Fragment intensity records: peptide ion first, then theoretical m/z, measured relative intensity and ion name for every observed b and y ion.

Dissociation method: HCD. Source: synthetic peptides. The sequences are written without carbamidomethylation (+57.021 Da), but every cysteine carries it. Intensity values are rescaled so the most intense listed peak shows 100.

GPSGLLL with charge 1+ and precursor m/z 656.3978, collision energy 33
• 412.219:100 [b5+]
• 525.303:56 [b6+]
• 242.114:29 [b3+]
• 299.135:20 [b4+]
• 155.081:15 [b2+]
• 245.186:14 [y2+]

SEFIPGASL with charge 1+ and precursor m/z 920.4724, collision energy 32
• 444.245:100 [y5+]
• 364.150:37 [b3+]
• 217.082:33 [b2+]
• 219.134:5 [y2+]
• 557.329:4 [y6+]
• 290.171:3 [y3+]
• 477.234:3 [b4+]
• 347.193:2 [y4+]

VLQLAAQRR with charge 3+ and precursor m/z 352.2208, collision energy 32
• 175.119:100 [y1+]
• 421.751:66 [y7++]
• 478.293:53 [y8++]
• 357.722:36 [y6++]
• 601.353:21 [y5+]
• 530.316:15 [y4+]
• 301.180:13 [y5++]
• 213.160:9 [b2+]
• 714.437:8 [y6+]
• 265.662:5 [y4++]